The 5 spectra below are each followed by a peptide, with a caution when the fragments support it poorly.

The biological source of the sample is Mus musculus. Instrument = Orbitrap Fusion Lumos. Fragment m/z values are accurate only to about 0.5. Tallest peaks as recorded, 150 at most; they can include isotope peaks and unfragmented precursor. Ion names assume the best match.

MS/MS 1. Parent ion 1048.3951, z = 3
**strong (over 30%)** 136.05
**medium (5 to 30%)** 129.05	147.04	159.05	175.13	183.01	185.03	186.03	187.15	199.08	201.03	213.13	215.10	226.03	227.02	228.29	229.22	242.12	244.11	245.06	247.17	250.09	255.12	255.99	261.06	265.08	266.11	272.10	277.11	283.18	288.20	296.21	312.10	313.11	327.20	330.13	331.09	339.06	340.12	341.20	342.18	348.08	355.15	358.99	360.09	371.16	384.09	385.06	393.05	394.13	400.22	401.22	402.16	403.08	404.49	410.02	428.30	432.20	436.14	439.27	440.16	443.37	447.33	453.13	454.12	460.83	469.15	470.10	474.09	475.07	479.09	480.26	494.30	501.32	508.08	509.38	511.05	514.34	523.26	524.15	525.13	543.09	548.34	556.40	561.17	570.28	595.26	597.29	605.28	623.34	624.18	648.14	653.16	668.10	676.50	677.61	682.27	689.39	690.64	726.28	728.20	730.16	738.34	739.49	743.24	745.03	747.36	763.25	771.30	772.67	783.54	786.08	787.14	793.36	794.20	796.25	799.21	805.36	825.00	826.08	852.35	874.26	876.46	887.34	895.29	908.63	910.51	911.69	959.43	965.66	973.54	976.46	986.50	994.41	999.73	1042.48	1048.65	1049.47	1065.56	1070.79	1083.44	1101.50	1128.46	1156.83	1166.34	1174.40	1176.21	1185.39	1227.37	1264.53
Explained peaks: no assignments
Proposed peptide: not identified

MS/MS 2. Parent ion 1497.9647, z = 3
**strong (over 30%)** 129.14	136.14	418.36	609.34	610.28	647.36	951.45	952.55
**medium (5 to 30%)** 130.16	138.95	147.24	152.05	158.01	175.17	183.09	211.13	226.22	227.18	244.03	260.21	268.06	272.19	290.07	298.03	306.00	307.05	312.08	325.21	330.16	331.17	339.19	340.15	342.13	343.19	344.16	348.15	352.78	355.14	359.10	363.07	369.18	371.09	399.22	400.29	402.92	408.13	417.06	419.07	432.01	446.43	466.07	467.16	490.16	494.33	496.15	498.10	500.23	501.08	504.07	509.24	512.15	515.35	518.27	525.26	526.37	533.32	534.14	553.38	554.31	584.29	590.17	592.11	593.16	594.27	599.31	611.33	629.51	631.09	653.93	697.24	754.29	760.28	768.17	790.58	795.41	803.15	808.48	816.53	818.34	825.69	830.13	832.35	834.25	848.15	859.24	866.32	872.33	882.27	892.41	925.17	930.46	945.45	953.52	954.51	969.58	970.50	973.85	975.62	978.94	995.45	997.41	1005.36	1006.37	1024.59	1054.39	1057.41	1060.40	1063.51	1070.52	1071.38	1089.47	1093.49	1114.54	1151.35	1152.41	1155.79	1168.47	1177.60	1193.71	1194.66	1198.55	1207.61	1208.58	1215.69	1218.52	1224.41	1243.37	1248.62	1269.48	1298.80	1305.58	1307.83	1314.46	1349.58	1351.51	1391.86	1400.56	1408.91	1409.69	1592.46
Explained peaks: no assignments
Proposed peptide: no reliable match

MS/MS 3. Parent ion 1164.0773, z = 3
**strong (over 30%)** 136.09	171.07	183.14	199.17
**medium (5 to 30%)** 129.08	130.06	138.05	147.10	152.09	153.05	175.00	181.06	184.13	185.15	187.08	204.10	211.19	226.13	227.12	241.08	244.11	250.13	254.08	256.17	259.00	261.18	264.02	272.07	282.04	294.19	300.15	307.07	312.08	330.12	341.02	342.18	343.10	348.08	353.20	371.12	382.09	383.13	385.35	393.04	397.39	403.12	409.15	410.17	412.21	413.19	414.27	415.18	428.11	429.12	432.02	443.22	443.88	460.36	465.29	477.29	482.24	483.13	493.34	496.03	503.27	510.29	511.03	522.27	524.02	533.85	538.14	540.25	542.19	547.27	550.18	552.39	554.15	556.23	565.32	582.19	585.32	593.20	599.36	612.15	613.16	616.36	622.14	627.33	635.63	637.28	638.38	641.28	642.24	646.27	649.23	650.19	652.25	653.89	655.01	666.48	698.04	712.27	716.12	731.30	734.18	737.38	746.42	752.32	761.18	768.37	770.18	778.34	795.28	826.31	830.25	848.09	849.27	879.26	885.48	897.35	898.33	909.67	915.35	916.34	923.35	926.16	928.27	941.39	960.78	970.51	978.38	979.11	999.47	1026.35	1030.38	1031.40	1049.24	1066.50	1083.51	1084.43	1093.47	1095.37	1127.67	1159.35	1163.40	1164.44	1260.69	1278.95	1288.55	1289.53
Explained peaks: no assignments
Proposed peptide: no peptide assigned

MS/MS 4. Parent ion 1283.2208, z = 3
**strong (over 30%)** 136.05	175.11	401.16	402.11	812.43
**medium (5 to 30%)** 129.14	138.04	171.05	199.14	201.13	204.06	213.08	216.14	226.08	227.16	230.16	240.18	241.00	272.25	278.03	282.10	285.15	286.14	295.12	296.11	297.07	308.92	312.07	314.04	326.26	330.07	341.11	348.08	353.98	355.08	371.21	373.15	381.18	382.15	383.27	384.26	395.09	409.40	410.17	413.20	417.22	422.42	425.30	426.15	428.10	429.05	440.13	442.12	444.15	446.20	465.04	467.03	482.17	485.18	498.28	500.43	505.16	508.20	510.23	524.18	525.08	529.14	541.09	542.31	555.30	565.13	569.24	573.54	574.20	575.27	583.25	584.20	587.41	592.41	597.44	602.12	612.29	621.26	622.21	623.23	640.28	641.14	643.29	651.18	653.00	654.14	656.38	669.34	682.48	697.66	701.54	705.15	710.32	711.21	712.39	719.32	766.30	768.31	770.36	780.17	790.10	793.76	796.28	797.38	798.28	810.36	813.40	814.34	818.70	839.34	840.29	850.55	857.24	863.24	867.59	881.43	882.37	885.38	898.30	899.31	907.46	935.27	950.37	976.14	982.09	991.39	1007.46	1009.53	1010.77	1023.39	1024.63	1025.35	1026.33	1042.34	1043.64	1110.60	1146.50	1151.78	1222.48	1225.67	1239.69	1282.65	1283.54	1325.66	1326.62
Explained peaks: no assignments
Proposed peptide: no peptide assigned

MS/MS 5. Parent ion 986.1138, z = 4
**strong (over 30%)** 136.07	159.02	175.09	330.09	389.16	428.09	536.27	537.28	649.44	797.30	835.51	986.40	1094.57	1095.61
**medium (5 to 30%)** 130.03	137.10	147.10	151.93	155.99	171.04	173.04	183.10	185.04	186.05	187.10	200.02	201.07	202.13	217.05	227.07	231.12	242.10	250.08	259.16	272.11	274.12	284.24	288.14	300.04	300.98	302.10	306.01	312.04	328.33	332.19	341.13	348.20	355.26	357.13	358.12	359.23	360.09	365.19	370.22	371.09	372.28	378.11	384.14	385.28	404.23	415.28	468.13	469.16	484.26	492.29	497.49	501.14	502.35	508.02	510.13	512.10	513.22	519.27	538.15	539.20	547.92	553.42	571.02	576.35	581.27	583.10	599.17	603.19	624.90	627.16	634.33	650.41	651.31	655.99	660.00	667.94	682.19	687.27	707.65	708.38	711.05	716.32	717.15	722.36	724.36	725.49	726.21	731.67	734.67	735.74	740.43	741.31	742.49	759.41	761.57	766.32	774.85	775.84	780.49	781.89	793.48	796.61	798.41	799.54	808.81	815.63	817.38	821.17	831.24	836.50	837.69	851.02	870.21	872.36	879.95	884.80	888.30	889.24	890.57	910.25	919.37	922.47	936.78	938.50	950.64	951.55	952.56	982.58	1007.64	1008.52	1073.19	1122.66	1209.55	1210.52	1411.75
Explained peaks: no assignments
Proposed peptide: none found